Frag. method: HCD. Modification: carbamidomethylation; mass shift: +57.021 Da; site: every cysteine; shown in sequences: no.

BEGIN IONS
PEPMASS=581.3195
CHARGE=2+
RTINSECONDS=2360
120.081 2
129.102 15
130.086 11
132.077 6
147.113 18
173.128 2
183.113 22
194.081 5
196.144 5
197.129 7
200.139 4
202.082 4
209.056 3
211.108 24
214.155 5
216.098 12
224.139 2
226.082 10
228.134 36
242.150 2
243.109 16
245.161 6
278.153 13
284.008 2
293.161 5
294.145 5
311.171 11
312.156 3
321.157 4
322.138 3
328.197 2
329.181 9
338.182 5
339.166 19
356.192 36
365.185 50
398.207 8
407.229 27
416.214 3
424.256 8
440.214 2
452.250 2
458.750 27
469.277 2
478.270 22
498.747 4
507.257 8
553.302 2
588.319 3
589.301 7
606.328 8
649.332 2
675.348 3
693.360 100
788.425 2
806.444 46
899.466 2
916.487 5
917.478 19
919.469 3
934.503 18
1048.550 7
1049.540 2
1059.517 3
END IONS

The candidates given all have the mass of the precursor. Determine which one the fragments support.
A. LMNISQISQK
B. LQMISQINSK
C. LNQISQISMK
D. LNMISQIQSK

Candidate C. Matches among the b and y ions: 2 for A, 3 for B, 12 for C and 4 for D.

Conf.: 0.99
Marked peaks: y1-H2O at 129.102 | y1-NH3 at 130.086 | y1 at 147.113 | a2 at 200.139 | b2-NH3 at 211.108 | QI-CO internal at 214.155 | SQ internal at 216.098 | b2 at 228.134 | QI internal at 242.150 | NQ internal at 243.109 | y2 at 278.153 | QIS-H2O internal at 311.171 | a3 at 328.197 | QIS internal at 329.181 | b3-H2O at 338.182 | b3-NH3 at 339.166 | b3 at 356.192 | y3 at 365.185 | SQIS internal at 416.214 | b4-NH3 at 452.250 | y8-H2O++ at 458.750 | b4 at 469.277 | y4 at 478.270 | y5-H2O at 588.319 | y5-NH3 at 589.301 | y5 at 606.328 | y6-H2O at 675.348 | y6 at 693.360 | y7 at 806.444 | y8-H2O at 916.487 | y8-NH3 at 917.478 | y8 at 934.503 | y9 at 1048.550